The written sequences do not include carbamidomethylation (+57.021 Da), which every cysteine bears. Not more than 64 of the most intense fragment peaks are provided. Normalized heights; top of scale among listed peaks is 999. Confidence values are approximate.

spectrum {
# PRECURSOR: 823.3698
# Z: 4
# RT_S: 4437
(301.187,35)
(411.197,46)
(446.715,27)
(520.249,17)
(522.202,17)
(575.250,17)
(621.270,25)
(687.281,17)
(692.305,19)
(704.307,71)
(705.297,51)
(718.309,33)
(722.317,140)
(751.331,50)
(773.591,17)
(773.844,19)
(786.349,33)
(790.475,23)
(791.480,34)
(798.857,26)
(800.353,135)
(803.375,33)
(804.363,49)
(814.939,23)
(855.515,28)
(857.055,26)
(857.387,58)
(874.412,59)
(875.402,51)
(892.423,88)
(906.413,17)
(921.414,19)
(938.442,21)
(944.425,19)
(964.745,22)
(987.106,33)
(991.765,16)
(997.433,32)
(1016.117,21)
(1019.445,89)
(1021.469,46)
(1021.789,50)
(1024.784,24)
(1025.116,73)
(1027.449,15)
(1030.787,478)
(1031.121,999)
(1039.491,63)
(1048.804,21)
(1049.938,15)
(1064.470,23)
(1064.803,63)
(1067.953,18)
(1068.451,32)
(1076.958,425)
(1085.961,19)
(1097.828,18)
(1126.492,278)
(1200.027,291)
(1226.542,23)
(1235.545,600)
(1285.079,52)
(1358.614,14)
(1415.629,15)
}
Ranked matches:
* TVMENFVAFVDKCCAADD(-h2o)KEACFAVEGPK [10%]
* TVMENFVAFVDKCCAAD(-h2o)DKEACFAVEGPK [10%]
* TVMENFVAFVDKCCAADDKE(-h2o)ACFAVEGPK [10%]
* TVMENFVAFVDKCCAADDKEACFAVE(-h2o)GPK [10%]
* other [60%]
Localization is not certain.
Precursor neutral mass: 3289.450 Da
Annotation (top candidate): 1031.121 is y27+++ M+1, 1235.545 is y22++, 1030.787 is y27+++, 1076.958 is y19++, 1200.027 is y21++, 1126.492 is y20++, 722.317 is b6, 800.353 is y21+++, 1019.445 is y18++, 892.423 is b8, 704.307 is b6-H2O, 1039.491 is b9, 874.412 is b8-H2O, 857.387 is y23+++ M+1, 1285.079 is y23++, 875.402 is b8-NH3, 705.297 is b6-NH3, 751.331 is y20+++, 804.363 is b7-NH3, 301.187 is y3, 803.375 is b7-H2O, 987.106 is y26+++, 718.309 is y19+++, 997.433 is b26+++, 1068.451 is y19-NH3++, 857.055 is y23+++, 1226.542 is y22-H2O++, 1067.953 is y19-H2O++, 522.202 is int(MENF), 575.250 is b5, 1415.629 is y25++, 1358.614 is y24++

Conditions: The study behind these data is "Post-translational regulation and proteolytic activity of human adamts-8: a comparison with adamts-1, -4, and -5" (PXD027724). The material is from Homo sapiens. The sample: material: recombinant osteopontin in vitro digest; treatment: ADAMTS8 digestion. The digestion used trypsin. Setup: Orbitrap Fusion Lumos, CID.